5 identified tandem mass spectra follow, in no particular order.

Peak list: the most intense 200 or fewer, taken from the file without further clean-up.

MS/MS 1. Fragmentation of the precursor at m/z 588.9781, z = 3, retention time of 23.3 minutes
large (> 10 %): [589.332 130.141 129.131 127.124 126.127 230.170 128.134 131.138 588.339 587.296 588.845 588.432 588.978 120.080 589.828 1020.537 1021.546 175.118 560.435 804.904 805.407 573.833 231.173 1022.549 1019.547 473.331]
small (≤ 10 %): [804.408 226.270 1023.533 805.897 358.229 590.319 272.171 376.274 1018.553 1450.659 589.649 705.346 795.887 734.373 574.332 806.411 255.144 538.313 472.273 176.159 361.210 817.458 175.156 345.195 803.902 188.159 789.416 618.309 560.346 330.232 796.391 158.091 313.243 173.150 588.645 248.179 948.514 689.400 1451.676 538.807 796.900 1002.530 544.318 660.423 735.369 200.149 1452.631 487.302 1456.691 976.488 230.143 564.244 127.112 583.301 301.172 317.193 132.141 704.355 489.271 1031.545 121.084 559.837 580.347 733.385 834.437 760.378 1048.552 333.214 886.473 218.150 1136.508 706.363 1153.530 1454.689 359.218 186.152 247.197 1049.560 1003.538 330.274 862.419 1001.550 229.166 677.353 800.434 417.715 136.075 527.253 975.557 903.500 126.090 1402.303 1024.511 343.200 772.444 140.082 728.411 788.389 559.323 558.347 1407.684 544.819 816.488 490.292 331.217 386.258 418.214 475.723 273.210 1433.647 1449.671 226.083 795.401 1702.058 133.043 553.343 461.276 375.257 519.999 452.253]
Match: [+229.1629]-QNDFQNC[+57.0215]K[+229.1629]PR
Posterior probability: 99%
Precursor error: -1.0 ppm
Intensity explained: 52%
Organism: Homo sapiens
Order not shown by the fragments: none
Annotation:
y1 175.118
y2 272.171
y5 903.500
y5++ 452.253
y6 1031.545
y9 1407.684
y9++ 704.355
b1 358.229
b2 472.273
b3 587.296
b4 734.373
b5 862.419
b6 976.488
b7 1136.508
y1-NH3 158.091
y2-NH3 255.144
y4-NH3 772.444
y5-NH3 886.473
a1 330.232
precursor-NH3+++ 583.301
precursor+++ 588.978
imm(F) 120.080
imm(C(cam)) 133.043
intact tag 230.170
tag reporter 126.127
tag reporter 127.124
tag reporter 128.134
tag reporter 129.131
tag reporter 130.141
tag reporter 131.138
imm(F) isotope 121.084
tag reporter isotope 132.141
intact tag isotope 231.173

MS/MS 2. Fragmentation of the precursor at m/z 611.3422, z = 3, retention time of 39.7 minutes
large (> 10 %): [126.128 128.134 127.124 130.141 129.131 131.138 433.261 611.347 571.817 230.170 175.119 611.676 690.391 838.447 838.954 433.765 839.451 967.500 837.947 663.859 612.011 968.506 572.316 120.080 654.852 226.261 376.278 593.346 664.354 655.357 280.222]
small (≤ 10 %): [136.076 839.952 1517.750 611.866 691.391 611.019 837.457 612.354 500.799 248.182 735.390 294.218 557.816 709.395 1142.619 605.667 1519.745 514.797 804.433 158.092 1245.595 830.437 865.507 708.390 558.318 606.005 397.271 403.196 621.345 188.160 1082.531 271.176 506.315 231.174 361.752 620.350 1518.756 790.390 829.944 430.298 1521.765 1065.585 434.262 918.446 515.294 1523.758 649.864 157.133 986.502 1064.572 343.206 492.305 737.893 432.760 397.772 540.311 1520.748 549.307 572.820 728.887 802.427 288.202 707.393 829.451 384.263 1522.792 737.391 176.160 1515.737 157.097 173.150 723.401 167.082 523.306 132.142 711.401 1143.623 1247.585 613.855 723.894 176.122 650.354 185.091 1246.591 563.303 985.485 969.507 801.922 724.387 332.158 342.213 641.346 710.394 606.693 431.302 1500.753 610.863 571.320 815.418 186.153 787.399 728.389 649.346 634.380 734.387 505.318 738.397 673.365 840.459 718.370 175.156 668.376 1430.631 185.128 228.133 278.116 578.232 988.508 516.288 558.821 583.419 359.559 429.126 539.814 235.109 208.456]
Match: [+229.1629]-K[+229.1629]YDYNPSFAIR
Posterior probability: 99%
Precursor error: +0.7 ppm
Intensity explained: 64%
Organism: Homo sapiens
Order not shown by the fragments: none
Annotation:
y1 175.119
y2 288.202
y4 506.315
y5 593.346
y6 690.391
y7 804.433
y8 967.500
y9 1082.531
y10 1245.595
b1++ 294.218
b3 865.507
b3++ 433.261
b4++ 514.797
b5 1142.619
b5++ 571.817
b6++ 620.350
b7++ 663.859
b8++ 737.391
b10++ 829.451
y1-NH3 158.092
y2-NH3 271.176
y3-NH3 342.213
y6-NH3 673.365
y7-NH3 787.399
b5-NH3++ 563.303
b7-H2O++ 654.852
b8-H2O++ 728.389
b8-NH3++ 728.887
precursor-NH3+++ 605.667
PS-CO internal 157.097
AI-CO internal 157.133
PS-H2O internal 167.082
PS internal 185.091
AI internal 185.128
SF internal 235.109
YN internal 278.116
PSF internal 332.158
PSFA internal 403.196
imm(F) 120.080
imm(Y) 136.076
intact tag 230.170
tag reporter 126.128
tag reporter 127.124
tag reporter 128.134
tag reporter 129.131
tag reporter 130.141
tag reporter 131.138
tag reporter isotope 132.142
y1 isotope 176.122
intact tag isotope 231.174
b3++ isotope 433.765
b4++ isotope 515.294
b5++ isotope 572.316
b5++ 2nd isotope 572.820
precursor-NH3+++ isotope 606.005
b7-H2O++ isotope 655.357
y6 isotope 691.391
b8++ isotope 737.893
b8++ 2nd isotope 738.397
y8 isotope 968.506
y8 2nd isotope 969.507
b5 isotope 1143.623
y10 isotope 1246.591
y10 2nd isotope 1247.585

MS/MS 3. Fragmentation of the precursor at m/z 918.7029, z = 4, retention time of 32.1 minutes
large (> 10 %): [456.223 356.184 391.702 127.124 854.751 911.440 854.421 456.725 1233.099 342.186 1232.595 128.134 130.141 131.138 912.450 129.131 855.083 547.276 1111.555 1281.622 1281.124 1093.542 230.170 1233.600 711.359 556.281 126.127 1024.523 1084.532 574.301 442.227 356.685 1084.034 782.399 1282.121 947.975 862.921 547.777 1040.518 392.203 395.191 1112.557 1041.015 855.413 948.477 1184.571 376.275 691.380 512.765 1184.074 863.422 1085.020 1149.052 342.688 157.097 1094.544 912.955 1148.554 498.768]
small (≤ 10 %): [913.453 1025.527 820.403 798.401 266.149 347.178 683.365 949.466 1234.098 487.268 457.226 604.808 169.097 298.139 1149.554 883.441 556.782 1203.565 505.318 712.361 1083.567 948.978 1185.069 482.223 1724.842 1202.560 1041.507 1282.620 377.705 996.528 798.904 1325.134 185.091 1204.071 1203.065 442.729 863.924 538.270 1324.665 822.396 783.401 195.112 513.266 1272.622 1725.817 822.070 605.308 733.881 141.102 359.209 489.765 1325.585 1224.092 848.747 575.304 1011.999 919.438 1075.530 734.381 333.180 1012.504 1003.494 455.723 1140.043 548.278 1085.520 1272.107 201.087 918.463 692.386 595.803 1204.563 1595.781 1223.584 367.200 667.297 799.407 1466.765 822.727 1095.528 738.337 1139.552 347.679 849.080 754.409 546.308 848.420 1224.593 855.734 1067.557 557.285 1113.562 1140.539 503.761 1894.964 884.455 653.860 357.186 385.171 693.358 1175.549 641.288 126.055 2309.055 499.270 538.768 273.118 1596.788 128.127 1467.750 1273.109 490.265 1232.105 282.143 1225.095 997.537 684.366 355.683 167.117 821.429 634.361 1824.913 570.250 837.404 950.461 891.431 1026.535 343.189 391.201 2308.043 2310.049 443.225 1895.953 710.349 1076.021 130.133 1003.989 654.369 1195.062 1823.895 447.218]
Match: [+229.1629]-EQSHAEISPPAESGQAVEEC[+57.0215]K[+229.1629]EEGEEK[+229.1629]
Posterior probability: 99%
Precursor error: -1.4 ppm
Intensity explained: 84%
Organism: Homo sapiens
Order not shown by the fragments: none
Annotation:
y1 376.275
y2 505.318
y3 634.361
y4 691.380
y6 949.466
y7++ 653.860
y8 1466.765
y8++ 733.881
y9 1595.781
y9++ 798.401
y10 1724.842
y10++ 862.921
y11 1823.895
y12++ 947.975
y13++ 1011.999
y14++ 1040.518
y15++ 1084.034
y16++ 1148.554
y17++ 1184.074
y18++ 1232.595
y18+++ 822.070
y19++ 1281.124
y19+++ 854.421
b1 359.209
b2 487.268
b3 574.301
b4 711.359
b4++ 356.184
b5 782.399
b5++ 391.702
b6 911.440
b6++ 456.223
b7 1024.523
b7++ 512.765
b8 1111.555
b8++ 556.281
b9++ 604.808
y13-NH3++ 1003.494
y16-H2O++ 1139.552
y17-NH3++ 1175.549
y18-H2O++ 1223.584
y19-H2O++ 1272.107
b4-H2O 693.358
b4-H2O++ 347.178
b6-H2O++ 447.218
b7-H2O++ 503.761
b8-H2O 1093.542
b8-H2O++ 547.276
b9-H2O++ 595.803
a3 546.308
a4 683.365
a6 883.441
a7 996.528
a8 1083.567
precursor+++ 1224.593
PA-CO internal 141.102
SP-CO internal 157.097
PP-CO internal 167.117
PA internal 169.097
SP internal 185.091
PP internal 195.112
AE internal 201.087
PPA internal 266.149
SGQ internal 273.118
SPP internal 282.143
PAE internal 298.139
PAES internal 385.171
PPAE internal 395.191
PPAES internal 482.223
PAESGQ internal 570.250
intact tag 230.170
tag reporter 126.127
tag reporter 127.124
tag reporter 128.127
tag reporter 128.134
tag reporter 129.131
tag reporter 130.133
tag reporter 130.141
tag reporter 131.138
b4-H2O++ isotope 347.679
b4++ isotope 356.685
b4++ 2nd isotope 357.186
b5++ isotope 392.203
b6++ isotope 456.725
b6++ 2nd isotope 457.226
b7++ isotope 513.266
b8-H2O++ isotope 547.777
b8-H2O++ 2nd isotope 548.278
b8++ isotope 556.782
b8++ 2nd isotope 557.285
b3 isotope 575.304
b9++ isotope 605.308
a4 isotope 684.366
y4 isotope 692.386
b4 isotope 712.361
y8++ isotope 734.381
b5 isotope 783.401
y9++ isotope 798.904
y9++ 2nd isotope 799.407
y19+++ isotope 854.751
y19+++ 2nd isotope 855.083
y19+++ 3rd isotope 855.413
y10++ isotope 863.422
y10++ 2nd isotope 863.924
b6 isotope 912.450
b6 2nd isotope 913.453
y12++ isotope 948.477
y12++ 2nd isotope 948.978
a7 isotope 997.537
y13-NH3++ isotope 1003.989
y13++ isotope 1012.504
b7 isotope 1025.527
b7 2nd isotope 1026.535
y14++ isotope 1041.015
y14++ 2nd isotope 1041.507
y15++ isotope 1084.532
b8-H2O isotope 1094.544
b8 isotope 1112.557
b8 2nd isotope 1113.562
y16++ isotope 1149.052
y16++ 2nd isotope 1149.554
y17++ isotope 1184.571
y17++ 2nd isotope 1185.069
y18-H2O++ isotope 1224.092
y18++ isotope 1233.099
y18++ 2nd isotope 1233.600
y18++ 3rd isotope 1234.098
y19++ isotope 1281.622
y19++ 2nd isotope 1282.121
y19++ 3rd isotope 1282.620
y9 isotope 1596.788
y11 isotope 1824.913

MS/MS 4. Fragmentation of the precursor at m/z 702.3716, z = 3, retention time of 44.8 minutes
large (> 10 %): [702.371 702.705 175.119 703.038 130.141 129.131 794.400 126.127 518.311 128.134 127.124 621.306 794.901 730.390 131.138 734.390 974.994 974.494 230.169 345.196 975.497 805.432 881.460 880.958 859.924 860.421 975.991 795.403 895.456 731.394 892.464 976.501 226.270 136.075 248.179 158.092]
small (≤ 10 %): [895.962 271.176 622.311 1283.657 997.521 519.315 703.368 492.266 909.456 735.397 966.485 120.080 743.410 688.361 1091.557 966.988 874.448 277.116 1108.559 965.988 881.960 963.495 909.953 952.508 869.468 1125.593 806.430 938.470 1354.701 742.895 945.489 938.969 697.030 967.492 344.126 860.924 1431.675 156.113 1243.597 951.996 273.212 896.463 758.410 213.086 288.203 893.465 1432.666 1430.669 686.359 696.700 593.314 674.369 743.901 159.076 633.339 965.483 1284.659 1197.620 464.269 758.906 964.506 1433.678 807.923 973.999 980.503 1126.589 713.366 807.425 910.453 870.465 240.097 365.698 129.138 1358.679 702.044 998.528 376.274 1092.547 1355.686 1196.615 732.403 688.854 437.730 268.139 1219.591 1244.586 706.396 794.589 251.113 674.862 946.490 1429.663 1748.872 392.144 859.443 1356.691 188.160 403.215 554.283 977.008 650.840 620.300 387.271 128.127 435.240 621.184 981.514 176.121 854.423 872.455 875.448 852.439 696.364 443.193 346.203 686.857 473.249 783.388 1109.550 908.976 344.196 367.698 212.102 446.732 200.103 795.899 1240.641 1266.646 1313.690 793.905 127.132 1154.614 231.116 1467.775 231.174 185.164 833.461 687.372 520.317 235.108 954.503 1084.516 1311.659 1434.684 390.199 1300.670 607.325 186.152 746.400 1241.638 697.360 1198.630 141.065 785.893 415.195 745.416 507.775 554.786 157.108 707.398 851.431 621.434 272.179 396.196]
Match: [+229.1629]-DFELASAQQRPDMVLR
Posterior probability: 99%
Precursor error: -0.4 ppm
Intensity explained: 77%
Organism: Homo sapiens
Order not shown by the fragments: Q9-R10
Annotation:
y1 175.119
y2 288.203
y3 387.271
y4 518.311
y5 633.339
y6 730.390
y6++ 365.698
y8++ 507.775
y10++ 607.325
y11 1300.670
y11++ 650.840
y12++ 686.359
y13++ 742.895
y15++ 880.958
b1 345.196
b2 492.266
b3 621.306
b4 734.390
b5 805.432
b6 892.464
b7 963.495
b8 1091.557
b10++ 688.361
b12++ 794.400
b13++ 859.924
b14++ 909.456
b15++ 965.988
y1-H2O 157.108
y1-NH3 158.092
y2-NH3 271.176
y6-NH3 713.366
y7-NH3 869.468
y7-NH3++ 435.240
y8-NH3 997.521
y9-NH3 1125.593
y10-NH3 1196.615
y11-NH3 1283.657
y12-NH3 1354.701
y13-NH3 1467.775
b6-H2O 874.448
b7-H2O 945.489
b10-NH3 1358.679
b12-NH3++ 785.893
a2 464.269
a3 593.314
a4 706.396
precursor-H2O+++ 696.364
precursor-NH3+++ 696.700
precursor+++ 702.371
AS-H2O internal 141.065
AS internal 159.076
AQ internal 200.103
PD internal 213.086
MV internal 231.116
FE internal 277.116
PDM internal 344.126
FEL internal 390.199
SAQQ internal 415.195
PDMV internal 443.193
imm(F) 120.080
intact tag 230.169
tag reporter 126.127
tag reporter 127.124
tag reporter 127.132
tag reporter 128.127
tag reporter 128.134
tag reporter 129.131
tag reporter 129.138
tag reporter 130.141
tag reporter 131.138
y1 isotope 176.121
intact tag isotope 231.174
y2-NH3 isotope 272.179
b1 isotope 346.203
y4 isotope 519.315
y4 2nd isotope 520.317
b3 isotope 622.311
y12++ isotope 686.857
precursor-NH3+++ isotope 697.030
precursor-NH3+++ 2nd isotope 697.360
precursor+++ isotope 702.705
precursor+++ 2nd isotope 703.038
precursor+++ 3rd isotope 703.368
a4 isotope 707.398
y6 isotope 731.394
y6 2nd isotope 732.403
b4 isotope 735.397
b12++ isotope 794.901
b12++ 2nd isotope 795.403
b12++ 3rd isotope 795.899
b5 isotope 806.430
b13++ isotope 860.421
b13++ 2nd isotope 860.924
y7-NH3 isotope 870.465
b6-H2O isotope 875.448
y15++ isotope 881.460
y15++ 2nd isotope 881.960
b6 isotope 893.465
b14++ isotope 909.953
b14++ 2nd isotope 910.453
b7-H2O isotope 946.490
b7 isotope 964.506
b15++ isotope 966.485
b15++ 2nd isotope 966.988
b15++ 3rd isotope 967.492
y8-NH3 isotope 998.528
y9-NH3 isotope 1126.589
y10-NH3 isotope 1197.620
y10-NH3 2nd isotope 1198.630
y11-NH3 isotope 1284.659

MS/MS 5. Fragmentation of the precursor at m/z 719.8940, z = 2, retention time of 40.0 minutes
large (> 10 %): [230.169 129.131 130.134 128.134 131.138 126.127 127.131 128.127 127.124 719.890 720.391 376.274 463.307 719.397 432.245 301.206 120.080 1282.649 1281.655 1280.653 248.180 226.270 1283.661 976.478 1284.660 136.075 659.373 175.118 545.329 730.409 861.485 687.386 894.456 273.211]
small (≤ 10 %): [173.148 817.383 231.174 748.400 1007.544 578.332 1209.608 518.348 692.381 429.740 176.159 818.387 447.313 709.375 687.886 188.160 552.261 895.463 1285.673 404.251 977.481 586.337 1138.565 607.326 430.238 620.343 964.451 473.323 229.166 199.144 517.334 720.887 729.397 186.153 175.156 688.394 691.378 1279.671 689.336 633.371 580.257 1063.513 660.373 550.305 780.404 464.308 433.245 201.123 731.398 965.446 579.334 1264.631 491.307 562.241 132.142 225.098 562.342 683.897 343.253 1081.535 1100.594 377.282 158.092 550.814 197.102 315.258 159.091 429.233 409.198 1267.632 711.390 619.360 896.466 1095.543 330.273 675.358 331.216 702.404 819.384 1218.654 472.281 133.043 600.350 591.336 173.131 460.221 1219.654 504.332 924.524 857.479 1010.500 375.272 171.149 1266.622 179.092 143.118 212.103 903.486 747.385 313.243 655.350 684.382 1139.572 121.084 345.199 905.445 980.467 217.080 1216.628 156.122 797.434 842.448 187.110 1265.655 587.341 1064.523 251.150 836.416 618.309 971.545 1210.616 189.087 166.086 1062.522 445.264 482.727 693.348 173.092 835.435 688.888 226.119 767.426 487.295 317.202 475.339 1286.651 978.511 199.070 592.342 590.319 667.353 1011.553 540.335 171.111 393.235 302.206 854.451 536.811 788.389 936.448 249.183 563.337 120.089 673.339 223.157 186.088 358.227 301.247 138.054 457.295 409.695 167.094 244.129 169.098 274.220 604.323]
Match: [+229.1629]-AMINAMDSK[+229.1629]
Posterior probability: 99%
Precursor error: +0.6 ppm
Intensity explained: 64%
Organism: Homo sapiens
Order not shown by the fragments: none
Annotation:
y1 376.274
y2 463.307
y3 578.332
y4 709.375
y5 780.404
y6 894.456
y7 1007.544
y8 1138.565
b1 301.206
b2 432.245
b3 545.329
b4 659.373
b5 730.409
b7 976.478
b8 1063.513
a1 273.211
a2 404.251
a3 517.334
precursor++ 719.890
intact tag 230.169
tag reporter 126.127
tag reporter 127.124
tag reporter 127.131
tag reporter 128.127
tag reporter 128.134
tag reporter 129.131
tag reporter 130.134
tag reporter 131.138
tag reporter isotope 132.142
intact tag isotope 231.174
b1 isotope 302.206
b2 isotope 433.245
y2 isotope 464.308
y3 isotope 579.334
b4 isotope 660.373
precursor++ isotope 720.391
precursor++ 2nd isotope 720.887
y6 isotope 895.463
y6 2nd isotope 896.466
b7 isotope 977.481
b8 isotope 1064.523
y8 isotope 1139.572

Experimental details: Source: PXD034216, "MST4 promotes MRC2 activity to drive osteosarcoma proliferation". Origin (species): Homo sapiens. The sample: strain: SaOS-2; material: osteosarcoma cells; tmt mix: MST4 overexpression and empty vector control, three replicates each. Protein cleavage by trypsin. Instrument: Orbitrap Fusion (fragmentation by HCD).